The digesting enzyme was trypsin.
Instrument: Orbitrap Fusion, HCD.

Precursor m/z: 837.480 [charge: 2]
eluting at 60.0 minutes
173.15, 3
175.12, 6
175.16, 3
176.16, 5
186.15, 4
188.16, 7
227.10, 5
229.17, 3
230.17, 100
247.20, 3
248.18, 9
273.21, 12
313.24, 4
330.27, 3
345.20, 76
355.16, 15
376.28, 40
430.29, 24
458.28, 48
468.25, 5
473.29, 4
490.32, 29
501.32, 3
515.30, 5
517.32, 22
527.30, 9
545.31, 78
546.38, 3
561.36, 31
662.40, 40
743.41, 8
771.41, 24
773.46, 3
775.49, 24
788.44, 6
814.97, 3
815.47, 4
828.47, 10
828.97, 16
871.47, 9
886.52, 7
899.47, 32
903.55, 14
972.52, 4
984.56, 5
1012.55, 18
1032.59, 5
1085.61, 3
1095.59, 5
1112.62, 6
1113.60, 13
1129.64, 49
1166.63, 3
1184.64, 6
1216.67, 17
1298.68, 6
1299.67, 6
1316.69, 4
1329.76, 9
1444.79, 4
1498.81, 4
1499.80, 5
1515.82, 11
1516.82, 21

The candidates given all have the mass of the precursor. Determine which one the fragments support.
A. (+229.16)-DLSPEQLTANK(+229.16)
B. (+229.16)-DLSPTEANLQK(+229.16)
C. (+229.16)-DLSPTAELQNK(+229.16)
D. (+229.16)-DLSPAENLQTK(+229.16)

A
b and y ions matched to peaks: 19 for A, 10 for B, 12 for C and 9 for D.

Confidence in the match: near certain
Fragment matches: {"376.28": "y1", "490.32": "y2", "561.36": "y3", "662.40": "y4", "775.49": "y5", "903.55": "y6", "1032.59": "y7", "1129.64": "y8", "1216.67": "y9", "1329.76": "y10", "345.20": "b1", "458.28": "b2", "545.31": "b3", "771.41": "b5", "899.47": "b6", "1012.55": "b7", "1113.60": "b8", "1184.64": "b9", "1298.68": "b10", "473.29": "y2-NH3", "886.52": "y6-NH3", "1112.62": "y8-NH3", "527.30": "b3-H2O", "1095.59": "b8-H2O", "1166.63": "b9-H2O", "430.29": "a2", "517.32": "a3", "743.41": "a5", "871.47": "a6", "984.56": "a7", "828.47": "prec-H2O(2+)", "828.97": "prec-NH3(2+)", "227.10": "PE internal", "355.16": "PEQ internal", "468.25": "PEQL internal", "230.17": "intact tag"}